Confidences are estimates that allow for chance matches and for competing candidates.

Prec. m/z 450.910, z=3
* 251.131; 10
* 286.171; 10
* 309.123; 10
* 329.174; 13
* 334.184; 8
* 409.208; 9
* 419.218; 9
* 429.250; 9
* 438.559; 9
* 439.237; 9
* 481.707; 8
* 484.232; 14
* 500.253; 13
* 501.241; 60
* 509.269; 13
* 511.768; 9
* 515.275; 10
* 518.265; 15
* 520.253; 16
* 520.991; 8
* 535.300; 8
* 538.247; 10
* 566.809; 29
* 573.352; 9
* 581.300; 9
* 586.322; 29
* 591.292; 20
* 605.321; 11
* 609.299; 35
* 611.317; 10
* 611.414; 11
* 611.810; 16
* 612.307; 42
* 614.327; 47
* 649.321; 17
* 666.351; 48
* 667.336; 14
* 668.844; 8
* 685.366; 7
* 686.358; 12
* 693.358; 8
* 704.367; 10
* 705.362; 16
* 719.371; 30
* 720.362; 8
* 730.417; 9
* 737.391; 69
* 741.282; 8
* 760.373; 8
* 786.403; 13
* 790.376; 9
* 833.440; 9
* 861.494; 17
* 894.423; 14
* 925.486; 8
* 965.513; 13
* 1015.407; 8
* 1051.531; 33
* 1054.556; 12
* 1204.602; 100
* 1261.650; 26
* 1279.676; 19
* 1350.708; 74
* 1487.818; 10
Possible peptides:
- ATRGDIATRFDK (secure)
Modifications: none
Bonds covered: 9 of 11
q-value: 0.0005
Neutral mass: 1349.708 Da
Order not fixed by the main ion series: T2-R3, F10-D11
Ion assignments: b7-H2O++ at 334.184, y3 at 409.208, b5 at 501.241, y9++ at 511.768, int. TRFD at 520.253, y10-NH3++ at 581.300, b6 at 614.327, y5-NH3 at 649.321, y5 at 666.351, b7 at 685.366, y6-H2O at 719.371, y6-NH3 at 720.362, y6 at 737.391, b8 at 786.403, y7-NH3 at 833.440, b9-NH3 at 925.486, y8 at 965.513, b11 at 1204.602, y11-H2O at 1261.650, y11 at 1279.676, precursor at 1350.708

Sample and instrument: The proteins had been digested by trypsin. Data acquired on timsTOF Pro.